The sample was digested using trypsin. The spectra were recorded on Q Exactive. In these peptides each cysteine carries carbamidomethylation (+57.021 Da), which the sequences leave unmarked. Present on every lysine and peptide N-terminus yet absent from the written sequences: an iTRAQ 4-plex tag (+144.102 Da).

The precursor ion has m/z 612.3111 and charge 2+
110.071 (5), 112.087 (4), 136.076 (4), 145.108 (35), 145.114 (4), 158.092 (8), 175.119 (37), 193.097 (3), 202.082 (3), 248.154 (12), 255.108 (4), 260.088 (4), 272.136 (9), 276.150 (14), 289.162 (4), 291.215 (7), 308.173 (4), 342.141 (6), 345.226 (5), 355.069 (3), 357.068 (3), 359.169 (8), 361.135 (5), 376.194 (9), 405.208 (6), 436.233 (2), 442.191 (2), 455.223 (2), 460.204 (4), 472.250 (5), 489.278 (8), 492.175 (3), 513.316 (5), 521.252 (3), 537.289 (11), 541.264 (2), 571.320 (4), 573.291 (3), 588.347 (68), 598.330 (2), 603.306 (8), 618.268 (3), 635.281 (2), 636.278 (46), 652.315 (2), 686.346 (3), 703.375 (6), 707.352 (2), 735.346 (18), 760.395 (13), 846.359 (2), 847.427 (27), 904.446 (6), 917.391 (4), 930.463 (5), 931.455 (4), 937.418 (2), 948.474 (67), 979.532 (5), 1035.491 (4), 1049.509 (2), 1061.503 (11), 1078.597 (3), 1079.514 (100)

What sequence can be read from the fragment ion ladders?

The neutral mass is 1222.608 Da for the 2+ precursor at m/z 612.3111.

In the y series, reading runs from the C-terminus and begins at water plus a proton (19.018):
y1 175.119: +156.101 = R
y2 289.162: +114.043 = N
y3 376.194: +87.032 = S
y4 489.278: +113.084 = L/I
y5 588.347: +99.069 = V
y6 703.375: +115.028 = D
y7 760.395: +57.020 = G
y8 847.427: +87.032 = S
y9 948.474: +101.047 = T
Remaining mass between the last y ion and MH+: 275.14 = M with the terminal +144.10

Series: b; read from: N-terminus; start: a proton (1.007):
b1 276.150: +275.143 = M with the terminal +144.10
b? 521.252: +245.102 = a gap that may be M + N (this step gives no order)
b? 636.278: +115.026 = D
b? 735.346: +99.068 = V
b? 1049.509: +314.163 = an unassigned stretch
Delta mass, final b ion to full peptide (MH+ minus water): 156.10 = R

The matched sequence, MTSGDVLSNR, has a theoretical mass of 1222.610 Da. The steps do not tell L from I, so the letters chosen there are not shown by the ladders.

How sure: high
Annotation:
112.087  imm R-NH3
145.108  tag ion
158.092  y1-NH3
175.119  y1
202.082  int SN
248.154  a1
260.088  int SGD
272.136  y2-NH3
276.150  b1
289.162  y2
359.169  y3-NH3
361.135  int TSGD
376.194  y3
436.233  a3
472.250  y4-NH3
489.278  y4
521.252  b4
571.320  y5-NH3
588.347  y5
603.306  parent-H2O^2+
618.268  b5-H2O
636.278  b5
686.346  y6-NH3
703.375  y6
707.352  a6
735.346  b6
760.395  y7
847.427  y8
930.463  y9-H2O
931.455  y9-NH3
948.474  y9
1049.509  b9